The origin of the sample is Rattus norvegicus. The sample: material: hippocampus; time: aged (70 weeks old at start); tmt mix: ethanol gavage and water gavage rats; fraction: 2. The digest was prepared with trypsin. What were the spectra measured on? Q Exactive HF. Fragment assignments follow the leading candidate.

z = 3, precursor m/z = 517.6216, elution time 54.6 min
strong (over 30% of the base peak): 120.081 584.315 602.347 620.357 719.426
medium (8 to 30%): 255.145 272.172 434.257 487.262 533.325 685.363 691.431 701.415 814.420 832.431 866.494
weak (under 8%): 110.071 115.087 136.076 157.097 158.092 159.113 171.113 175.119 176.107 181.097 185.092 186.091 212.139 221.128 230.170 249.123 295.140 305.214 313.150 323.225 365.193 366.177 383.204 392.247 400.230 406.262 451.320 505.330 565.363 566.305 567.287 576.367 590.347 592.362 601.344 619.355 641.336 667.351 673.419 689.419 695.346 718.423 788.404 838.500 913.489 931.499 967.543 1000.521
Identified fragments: 175.119 = y1 +R, 272.172 = y2 +P, 400.230 = y3 +Q, 487.262 = y4 +S, 584.315 = y5 +P, 685.363 = y6 +T, 832.431 = y7 +F, 931.499 = y8 +V, 434.257 = b1 +(tmtpro)-E, 533.325 = b2 +V, 620.357 = b3 +S, 719.426 = b4 +V, 866.494 = b5 +F, 967.543 = b6 +T, 158.092 = y1-NH3, 255.145 = y2-NH3, 383.204 = y3-NH3, 566.305 = y5-H2O, 567.287 = y5-NH3, 667.351 = y6-H2O, 814.420 = y7-H2O, 913.489 = y8-H2O, 1000.521 = y9-H2O, 602.347 = b3-H2O, 701.415 = b4-H2O, 406.262 = a1, 505.330 = a2, 592.362 = a3, 691.431 = a4, 838.500 = a5, 157.097 = int. PS-CO, 185.092 = int. PS, 221.128 = int. FT-CO, 249.123 = int. FT, 295.140 = int. PSQ-H2O, 313.150 = int. PSQ, 120.081 = immonium F, 305.214 = whole tag
Leading candidate: (tmtpro)-EVSVFTPSQPR (near certain)
Mods: a TMTpro tag on the N-terminus
Bonds covered: 10 of 10
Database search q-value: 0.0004
From protein: Phosphatidylinositol transfer protein, membrane-associated 2 (Pitpnm2, A0A8I6AUE0)
Organism: Rattus norvegicus